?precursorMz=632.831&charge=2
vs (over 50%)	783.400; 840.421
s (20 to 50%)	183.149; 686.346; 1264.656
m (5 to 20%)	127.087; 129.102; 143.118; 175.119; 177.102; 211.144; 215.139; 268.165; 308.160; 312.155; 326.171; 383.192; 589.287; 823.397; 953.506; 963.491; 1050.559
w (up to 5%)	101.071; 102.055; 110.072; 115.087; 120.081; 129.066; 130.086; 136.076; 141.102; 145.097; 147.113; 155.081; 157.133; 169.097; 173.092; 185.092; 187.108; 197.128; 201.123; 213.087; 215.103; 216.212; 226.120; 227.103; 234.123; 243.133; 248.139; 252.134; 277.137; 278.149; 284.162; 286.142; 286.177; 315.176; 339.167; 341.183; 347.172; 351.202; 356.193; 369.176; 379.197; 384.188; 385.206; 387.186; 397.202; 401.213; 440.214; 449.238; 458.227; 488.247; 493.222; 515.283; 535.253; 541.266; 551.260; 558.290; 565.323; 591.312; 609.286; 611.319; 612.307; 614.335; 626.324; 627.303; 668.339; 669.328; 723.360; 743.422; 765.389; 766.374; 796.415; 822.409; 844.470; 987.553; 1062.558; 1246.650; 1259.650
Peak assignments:
175.119: y1 +R
401.213: y3 +PE
488.247: y4 +S
686.346: y6 +PT
783.400: y7 +P
840.421: y8 +G
953.506: y9 +L
1050.559: y10 +P
215.103: b2 +VD
312.155: b3 +P
384.188: y3-NH3
668.339: y6-H2O
765.389: y7-H2O
766.374: y7-NH3
822.409: y8-H2O
823.397: y8-NH3
187.108: a2
284.162: a3
1264.656: p
127.087: int(GP-CO)
155.081: int(GP)
183.149: int(PL-CO)
185.092: int(SP)
211.144: int(PL)
213.087: int(DP)
227.103: int(PE)
252.134: int(GPP)
268.165: int(PLG)
286.142: int(PTS)
326.171: int(DPL)
383.192: int(DPLG)
609.286: int(PPTSPE)
102.055: imm. E
Top hit: VDPLGPPTSPER
How sure: secure, 99%
Close rivals: none
Molecular formula: C55H89N15O19; Calculated monoisotopic mass: 1263.6459 Da; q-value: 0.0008; Species: Mus musculus; Neutral mass: 1263.647 Da; Peptide ends: one end was not made by the enzyme; Order taken from the database: V1-D2, P7-T8, P10-E11

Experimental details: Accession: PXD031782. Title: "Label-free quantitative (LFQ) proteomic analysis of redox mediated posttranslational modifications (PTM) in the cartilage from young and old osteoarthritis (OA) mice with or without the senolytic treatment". The sample originates from Mus musculus. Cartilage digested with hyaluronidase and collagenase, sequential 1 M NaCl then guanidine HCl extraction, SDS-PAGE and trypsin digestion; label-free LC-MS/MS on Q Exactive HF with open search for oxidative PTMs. Recorded for this sample: strain: C57BL/6; material: knee joint cartilage; health: osteoarthritis (anterior cruciate ligament transection). Enzyme used for proteolysis: trypsin. The experiment used Q Exactive HF as its mass spectrometer.